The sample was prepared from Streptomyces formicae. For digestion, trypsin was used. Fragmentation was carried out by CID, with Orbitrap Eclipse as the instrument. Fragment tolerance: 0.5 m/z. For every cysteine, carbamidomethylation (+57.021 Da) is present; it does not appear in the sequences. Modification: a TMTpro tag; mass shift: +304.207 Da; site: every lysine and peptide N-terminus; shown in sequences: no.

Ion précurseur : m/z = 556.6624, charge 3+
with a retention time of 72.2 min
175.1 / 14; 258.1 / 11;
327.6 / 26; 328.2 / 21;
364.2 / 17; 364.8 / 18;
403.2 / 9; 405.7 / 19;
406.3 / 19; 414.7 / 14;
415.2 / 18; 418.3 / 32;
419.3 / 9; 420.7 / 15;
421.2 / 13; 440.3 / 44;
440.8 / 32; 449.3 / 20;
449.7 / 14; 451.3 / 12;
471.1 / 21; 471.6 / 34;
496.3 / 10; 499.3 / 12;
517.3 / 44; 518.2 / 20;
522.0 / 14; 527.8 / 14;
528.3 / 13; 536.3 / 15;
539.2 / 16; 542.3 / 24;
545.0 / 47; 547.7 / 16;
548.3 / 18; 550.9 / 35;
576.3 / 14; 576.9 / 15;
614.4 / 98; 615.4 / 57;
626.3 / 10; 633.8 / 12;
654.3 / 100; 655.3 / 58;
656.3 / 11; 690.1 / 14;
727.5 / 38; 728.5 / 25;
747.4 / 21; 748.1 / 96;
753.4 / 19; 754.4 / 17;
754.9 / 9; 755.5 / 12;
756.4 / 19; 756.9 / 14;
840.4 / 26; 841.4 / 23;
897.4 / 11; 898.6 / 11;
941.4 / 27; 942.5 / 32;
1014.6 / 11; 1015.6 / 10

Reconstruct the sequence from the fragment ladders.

Given a precursor m/z of 556.6624 and a charge of 3+, the neutral mass equals 1666.965 Da.

y ladder from the C-terminus, baseline water + proton = 19.018:
y1 175.1: +156.1 = R
y3 403.2: +228.1 = possibly D + L/I, or E + V, or M + P, or N + N
y4 517.3: +114.1 = N
y5 654.3: +137.0 = H
y6 753.4: +99.1 = V
y7 840.4: +87.0 = S
y8 941.4: +101.0 = T
The gap from the last y ion to the whole peptide (MH+) is 726.6, which corresponds to a gap, not read here

Series: b; read from: N-terminus; start: a proton (1.007):
b1 418.3: +417.3 = L/I with the terminal +304.21
b3 614.4: +196.1 = possibly P + V
b4 727.5: +113.1 = L/I
b? 1014.6: +287.1 = possibly M + R, or T + W

The steps fix L<196.1>LTSVHN<228.1>R, where a mass stands for residues that they leave open. I and L are not distinguished.

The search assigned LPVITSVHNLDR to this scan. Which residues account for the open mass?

196.1: PV, 196.121 by calculation
228.1: LD, 228.111 by calculation
The whole peptide comes to 1666.969 Da, against 1666.965 measured.

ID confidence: firm
Peak assignments: {"175.1": "y1", "403.2": "y3", "517.3": "y4", "654.3": "y5", "327.6": "y5++", "753.4": "y6", "840.4": "y7", "420.7": "y7++", "941.4": "y8", "471.6": "y8++", "527.8": "y9++", "626.3": "y11++", "418.3": "b1", "614.4": "b3", "727.5": "b4", "1014.6": "b7", "576.3": "b8++", "633.8": "b9++", "690.1": "b10++", "747.4": "b11++", "449.3": "b6-H2O++", "550.9": "p-H2O+++", "419.3": "b1 iso1", "518.2": "y4 iso1"}